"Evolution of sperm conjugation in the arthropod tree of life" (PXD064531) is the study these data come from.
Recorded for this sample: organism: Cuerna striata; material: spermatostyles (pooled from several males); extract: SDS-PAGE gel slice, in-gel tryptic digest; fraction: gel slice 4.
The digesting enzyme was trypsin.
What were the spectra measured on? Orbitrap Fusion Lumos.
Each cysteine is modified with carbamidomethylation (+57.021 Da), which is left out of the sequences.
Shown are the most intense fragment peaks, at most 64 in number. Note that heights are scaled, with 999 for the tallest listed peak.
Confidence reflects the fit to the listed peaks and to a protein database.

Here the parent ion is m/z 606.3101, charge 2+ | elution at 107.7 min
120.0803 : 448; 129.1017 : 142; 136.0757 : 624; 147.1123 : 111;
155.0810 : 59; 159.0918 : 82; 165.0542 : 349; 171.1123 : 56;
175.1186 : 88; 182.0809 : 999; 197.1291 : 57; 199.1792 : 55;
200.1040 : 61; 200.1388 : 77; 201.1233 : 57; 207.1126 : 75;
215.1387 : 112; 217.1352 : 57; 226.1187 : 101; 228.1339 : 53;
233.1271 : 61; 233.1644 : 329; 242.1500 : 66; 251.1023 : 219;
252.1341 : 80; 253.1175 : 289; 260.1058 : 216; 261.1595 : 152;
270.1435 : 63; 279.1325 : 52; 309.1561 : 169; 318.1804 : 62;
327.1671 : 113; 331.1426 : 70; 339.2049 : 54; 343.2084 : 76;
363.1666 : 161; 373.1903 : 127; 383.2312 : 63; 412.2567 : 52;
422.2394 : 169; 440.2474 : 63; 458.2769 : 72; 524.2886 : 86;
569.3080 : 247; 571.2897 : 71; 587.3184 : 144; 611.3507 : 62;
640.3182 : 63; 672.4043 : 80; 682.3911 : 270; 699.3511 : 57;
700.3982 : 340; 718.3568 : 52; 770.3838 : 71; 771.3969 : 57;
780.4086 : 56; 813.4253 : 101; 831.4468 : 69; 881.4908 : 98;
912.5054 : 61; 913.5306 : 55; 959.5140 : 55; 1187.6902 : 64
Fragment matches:
* 182.0809 = y1 +Y
* 253.1175 = y2 +A
* 261.1595 = b2 +FL
* 318.1804 = b3 +G
* 587.3184 = b6 +PAT
* 700.3982 = b7 +L
* 831.4468 = b8 +M
* 363.1666 = y3-H2O
* 569.3080 = b6-H2O
* 682.3911 = b7-H2O
* 813.4253 = b8-H2O
* 233.1644 = a2
* 672.4043 = a7
* 155.0810 = int GP
* 171.1123 = int LG
* 197.1291 = int TL-H2O
* 200.1040 = int QA
* 215.1387 = int TL
* 226.1187 = int GPA
* 252.1341 = int PAT-H2O
* 260.1058 = int MQ
* 270.1435 = int PAT
* 327.1671 = int GPAT
* 331.1426 = int MQA
* 339.2049 = int LGPA
* 373.1903 = int LMQ
* 383.2312 = int PATL
* 120.0803 = immonium F
* 136.0757 = immonium Y
Suggested sequence: FLGPATLMQAY
How sure: 99%
Formula: C57H86N12O15S | Share of listed intensity explained: 65% | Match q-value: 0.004 | Cleavage: one end was not made by the enzyme | Order taken from the database: F1-L2, P4-T6